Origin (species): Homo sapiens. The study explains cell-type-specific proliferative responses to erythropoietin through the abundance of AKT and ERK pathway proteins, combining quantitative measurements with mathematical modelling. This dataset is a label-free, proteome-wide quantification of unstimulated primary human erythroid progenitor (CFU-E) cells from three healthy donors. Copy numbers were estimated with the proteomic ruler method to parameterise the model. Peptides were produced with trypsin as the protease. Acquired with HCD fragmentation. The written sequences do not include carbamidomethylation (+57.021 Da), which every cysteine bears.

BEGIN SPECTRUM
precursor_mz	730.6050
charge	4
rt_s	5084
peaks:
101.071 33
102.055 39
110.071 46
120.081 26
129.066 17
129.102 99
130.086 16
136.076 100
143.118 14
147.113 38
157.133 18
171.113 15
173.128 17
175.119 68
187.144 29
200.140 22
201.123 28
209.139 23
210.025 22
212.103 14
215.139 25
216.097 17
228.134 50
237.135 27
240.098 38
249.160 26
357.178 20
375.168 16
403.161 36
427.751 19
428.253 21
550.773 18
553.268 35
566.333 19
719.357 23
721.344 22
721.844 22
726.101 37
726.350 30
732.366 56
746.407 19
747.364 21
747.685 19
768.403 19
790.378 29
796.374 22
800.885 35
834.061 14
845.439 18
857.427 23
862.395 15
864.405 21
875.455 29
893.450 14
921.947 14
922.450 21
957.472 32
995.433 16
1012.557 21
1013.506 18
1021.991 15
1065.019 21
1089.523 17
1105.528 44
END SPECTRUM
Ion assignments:
m/z 175.119: y1 +R
m/z 768.403: y7
m/z 719.357: y12^2
m/z 800.885: y13^2 +Y
m/z 857.427: y14^2 +I
m/z 921.947: y15^2 +E
m/z 957.472: y16^2 +A
m/z 1065.019: y18^2 +SQ
m/z 790.378: b6
m/z 240.098: b2-17
m/z 403.161: b3-17
m/z 101.071: a1
m/z 726.101: prec-17^4
m/z 102.055: Imm-E
m/z 110.071: Imm-H
m/z 120.081: Imm-F
m/z 136.076: Imm-Y
m/z 726.350: prec-17^4 13C
m/z 922.450: y15^2 13C
Likeliest peptide: QQYIEQSQAEIYHNRFDAVQSAHR selected as M+1
Chance of being right: 0.90
Modifications: none
Chemical formula: C126H188N40O41
Calculated mass: 2917.3856 Da
Bond coverage: 8 of 23
Species: Homo sapiens
Measured neutral mass: 2918.391 Da (M+1 peak)
Order not fixed by the main ion series: Q1-Q6, S7-Q8, H13-D17, A18-H23